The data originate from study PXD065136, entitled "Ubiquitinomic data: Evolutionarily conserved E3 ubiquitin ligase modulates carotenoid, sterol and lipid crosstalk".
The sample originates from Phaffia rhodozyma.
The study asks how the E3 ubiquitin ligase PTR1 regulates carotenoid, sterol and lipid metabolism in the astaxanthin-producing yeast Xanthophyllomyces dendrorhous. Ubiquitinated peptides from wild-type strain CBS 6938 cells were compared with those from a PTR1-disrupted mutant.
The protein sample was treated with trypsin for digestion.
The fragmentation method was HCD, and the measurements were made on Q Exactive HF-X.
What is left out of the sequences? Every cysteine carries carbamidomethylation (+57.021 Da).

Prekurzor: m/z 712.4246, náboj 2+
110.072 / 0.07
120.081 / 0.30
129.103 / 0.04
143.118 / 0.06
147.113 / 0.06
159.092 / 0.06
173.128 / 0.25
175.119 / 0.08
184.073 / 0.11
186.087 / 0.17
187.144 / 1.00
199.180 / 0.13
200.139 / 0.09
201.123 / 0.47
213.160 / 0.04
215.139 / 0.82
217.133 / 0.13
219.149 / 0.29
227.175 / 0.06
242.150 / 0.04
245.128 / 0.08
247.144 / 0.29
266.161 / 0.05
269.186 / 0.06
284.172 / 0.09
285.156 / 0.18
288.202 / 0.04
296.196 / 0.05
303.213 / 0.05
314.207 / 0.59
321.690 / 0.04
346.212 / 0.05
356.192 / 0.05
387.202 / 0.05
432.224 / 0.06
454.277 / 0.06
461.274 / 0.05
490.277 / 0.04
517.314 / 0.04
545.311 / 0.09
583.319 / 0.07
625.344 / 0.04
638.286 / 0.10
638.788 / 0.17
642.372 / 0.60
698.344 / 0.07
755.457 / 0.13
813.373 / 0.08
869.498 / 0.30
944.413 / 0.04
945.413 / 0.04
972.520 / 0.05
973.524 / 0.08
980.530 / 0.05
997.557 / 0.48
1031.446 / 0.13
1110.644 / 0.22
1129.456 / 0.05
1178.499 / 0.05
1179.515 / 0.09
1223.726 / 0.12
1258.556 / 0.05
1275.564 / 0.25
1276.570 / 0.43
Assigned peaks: 175.119 y1, 288.202 y2, 642.372 y5, 755.457 y6, 869.498 y7, 997.557 y8, 1110.644 y9, 1223.726 y10, 201.123 b2, 314.207 b3, 625.344 y5-NH3, 980.530 y8-NH3, 296.196 b3-H2O, 173.128 a2, 356.192 internal IQN, 159.092 imm. W
Candidates, best first: {"TVLIQNIPAWLR": 0.99}
Modifications: none | Molecular formula: C67H110N18O16 | Error: -0.1 ppm | Share of listed intensity explained: 35% | Bond coverage: 8 of 11 | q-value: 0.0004 | Taxon: Phaffia rhodozyma | Observed mass: 1422.835 Da